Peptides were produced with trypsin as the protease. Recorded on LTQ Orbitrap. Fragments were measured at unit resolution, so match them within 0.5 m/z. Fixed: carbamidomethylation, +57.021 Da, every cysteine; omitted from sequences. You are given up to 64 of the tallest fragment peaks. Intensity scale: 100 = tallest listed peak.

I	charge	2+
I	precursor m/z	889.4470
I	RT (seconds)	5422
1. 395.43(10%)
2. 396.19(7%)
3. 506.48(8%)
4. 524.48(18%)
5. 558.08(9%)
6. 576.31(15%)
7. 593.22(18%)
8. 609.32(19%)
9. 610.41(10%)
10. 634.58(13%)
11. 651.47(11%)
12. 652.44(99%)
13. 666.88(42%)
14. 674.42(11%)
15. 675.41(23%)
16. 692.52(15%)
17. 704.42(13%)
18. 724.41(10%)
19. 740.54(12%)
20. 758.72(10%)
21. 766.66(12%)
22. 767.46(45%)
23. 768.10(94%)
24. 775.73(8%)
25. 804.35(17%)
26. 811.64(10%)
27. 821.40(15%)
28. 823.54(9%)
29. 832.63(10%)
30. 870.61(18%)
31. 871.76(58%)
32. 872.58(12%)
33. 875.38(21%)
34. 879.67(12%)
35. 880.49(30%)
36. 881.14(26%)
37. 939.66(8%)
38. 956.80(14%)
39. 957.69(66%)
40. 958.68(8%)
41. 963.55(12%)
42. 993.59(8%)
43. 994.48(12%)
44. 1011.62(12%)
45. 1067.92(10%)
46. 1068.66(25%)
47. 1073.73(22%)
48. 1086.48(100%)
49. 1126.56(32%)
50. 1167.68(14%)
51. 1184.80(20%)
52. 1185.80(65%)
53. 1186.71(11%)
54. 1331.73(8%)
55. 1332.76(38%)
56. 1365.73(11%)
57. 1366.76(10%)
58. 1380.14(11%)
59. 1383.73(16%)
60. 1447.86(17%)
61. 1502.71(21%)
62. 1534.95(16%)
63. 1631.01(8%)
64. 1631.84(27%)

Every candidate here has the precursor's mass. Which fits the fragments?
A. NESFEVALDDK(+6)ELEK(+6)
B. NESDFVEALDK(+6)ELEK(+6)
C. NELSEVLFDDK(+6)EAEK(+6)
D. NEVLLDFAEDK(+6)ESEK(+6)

B (NESDFVEALDK(+6)ELEK(+6)).

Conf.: 99%
Peak annotations: y9 1086.48 | y13++ 768.10 | y8 957.69 | y10 1185.80 | y11++ 666.88 | y11 1332.76 | p-H2O++ 880.49 | y9-H2O 1068.66 | b6-NH3 675.41 | b8-NH3 875.38 | y4 524.48 | b5 593.22 | y12 1447.86 | b7-NH3 804.35 | y13 1534.95 | b12 1383.73 | b7 821.40 | b6 or b12++ 692.52 | b5-NH3 576.31 | y10-H2O 1167.68 | b6-H2O 674.42 | y10 iso1 1186.71 | b12-H2O 1365.73 | y14++ 832.63 | b12-H2O iso1 1366.76 | y12++ 724.41 | y3 395.43 | y8 iso1 958.68 | y8-H2O 939.66